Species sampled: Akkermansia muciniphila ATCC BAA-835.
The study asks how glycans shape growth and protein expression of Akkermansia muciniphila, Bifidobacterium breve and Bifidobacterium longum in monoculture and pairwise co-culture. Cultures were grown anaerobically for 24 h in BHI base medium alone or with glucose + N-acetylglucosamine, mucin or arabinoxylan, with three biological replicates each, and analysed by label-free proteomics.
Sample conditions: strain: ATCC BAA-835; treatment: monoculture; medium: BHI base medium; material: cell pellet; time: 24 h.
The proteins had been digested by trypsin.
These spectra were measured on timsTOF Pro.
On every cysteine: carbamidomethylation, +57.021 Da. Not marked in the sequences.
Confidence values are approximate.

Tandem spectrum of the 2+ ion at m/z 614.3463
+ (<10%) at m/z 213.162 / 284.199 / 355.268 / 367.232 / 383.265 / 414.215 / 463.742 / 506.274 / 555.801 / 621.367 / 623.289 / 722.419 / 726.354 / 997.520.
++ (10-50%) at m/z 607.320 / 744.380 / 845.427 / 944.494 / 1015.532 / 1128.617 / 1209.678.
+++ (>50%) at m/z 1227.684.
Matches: {"VLAVTHTMISR": "99%"}
Modifications: none | Theoretical neutral mass: 1226.6805 Da | Explained intensity: 94% | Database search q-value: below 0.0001 | Stretches of unproven order: M8-R11
Identified fragments: 213.162 = b2+; 284.199 = b3+; 355.268 = a4+; 383.265 = b4+; 414.215 = y7-H2O++; 463.742 = y8-H2O++; 506.274 = y4+; 555.801 = y10-H2O++; 607.320 = y5+; 621.367 = b6+; 722.419 = b7+; 744.380 = y6+; 845.427 = y7+; 944.494 = y8+; 997.520 = y9-H2O+; 1015.532 = y9+; 1128.617 = y10+; 1227.684 = p+